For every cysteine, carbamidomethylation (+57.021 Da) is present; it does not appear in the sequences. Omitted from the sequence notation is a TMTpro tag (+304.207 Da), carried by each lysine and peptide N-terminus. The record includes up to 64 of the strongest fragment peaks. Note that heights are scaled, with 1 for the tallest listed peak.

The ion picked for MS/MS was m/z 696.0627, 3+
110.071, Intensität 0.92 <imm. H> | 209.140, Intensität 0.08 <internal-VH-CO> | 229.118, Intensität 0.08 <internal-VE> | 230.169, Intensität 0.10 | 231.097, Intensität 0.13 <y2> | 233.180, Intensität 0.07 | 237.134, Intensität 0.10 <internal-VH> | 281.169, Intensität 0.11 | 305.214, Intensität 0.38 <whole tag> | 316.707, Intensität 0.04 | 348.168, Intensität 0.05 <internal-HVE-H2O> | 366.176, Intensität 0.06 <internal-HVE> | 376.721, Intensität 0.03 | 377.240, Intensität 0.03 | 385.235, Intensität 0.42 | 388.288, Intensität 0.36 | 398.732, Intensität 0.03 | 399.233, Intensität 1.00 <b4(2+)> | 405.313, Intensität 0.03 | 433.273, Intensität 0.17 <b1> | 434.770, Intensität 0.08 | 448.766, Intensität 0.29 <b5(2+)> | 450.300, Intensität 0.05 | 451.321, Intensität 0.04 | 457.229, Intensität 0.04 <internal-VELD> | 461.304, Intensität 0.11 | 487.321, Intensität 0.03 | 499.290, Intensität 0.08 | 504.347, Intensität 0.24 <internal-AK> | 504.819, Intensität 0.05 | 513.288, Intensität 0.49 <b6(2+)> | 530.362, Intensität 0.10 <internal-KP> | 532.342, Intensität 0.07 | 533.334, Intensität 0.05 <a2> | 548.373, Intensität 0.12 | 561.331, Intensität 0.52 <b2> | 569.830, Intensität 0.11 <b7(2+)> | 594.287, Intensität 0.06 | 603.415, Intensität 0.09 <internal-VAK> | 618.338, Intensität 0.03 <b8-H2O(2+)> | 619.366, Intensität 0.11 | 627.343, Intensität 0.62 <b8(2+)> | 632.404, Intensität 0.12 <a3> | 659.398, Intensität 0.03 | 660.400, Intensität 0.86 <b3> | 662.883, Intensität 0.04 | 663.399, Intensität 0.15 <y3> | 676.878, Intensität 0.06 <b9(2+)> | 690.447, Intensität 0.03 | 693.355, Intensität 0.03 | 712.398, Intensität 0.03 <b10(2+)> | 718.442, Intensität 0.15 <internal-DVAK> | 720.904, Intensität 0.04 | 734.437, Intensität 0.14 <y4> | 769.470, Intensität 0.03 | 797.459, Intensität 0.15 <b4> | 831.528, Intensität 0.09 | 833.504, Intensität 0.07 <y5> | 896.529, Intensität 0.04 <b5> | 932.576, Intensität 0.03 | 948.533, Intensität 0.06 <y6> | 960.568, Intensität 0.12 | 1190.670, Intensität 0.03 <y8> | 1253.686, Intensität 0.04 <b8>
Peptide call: QQVHVELDVAKPD
Match confidence: secure, 99%
Modified residues: only the fixed ones; Formula: C80[13C]14H154N20[15N]4O28; Calculated monoisotopic mass: 2085.1715 Da; Intensity explained: 75%; Source protein: Glial fibrillary acidic protein (GFAP, P14136); Location: 218-230; Organism: Homo sapiens

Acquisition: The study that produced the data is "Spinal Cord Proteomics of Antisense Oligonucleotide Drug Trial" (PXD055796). The sample was prepared from Homo sapiens. The sample: run type: fraction series; material: spinal cord tissue; extract: high-pH reversed-phase peptide fraction; fraction: 06. The protein sample was treated with trypsin for digestion. The mass spectrometer used was Orbitrap Astral, with HCD as the fragmentation method.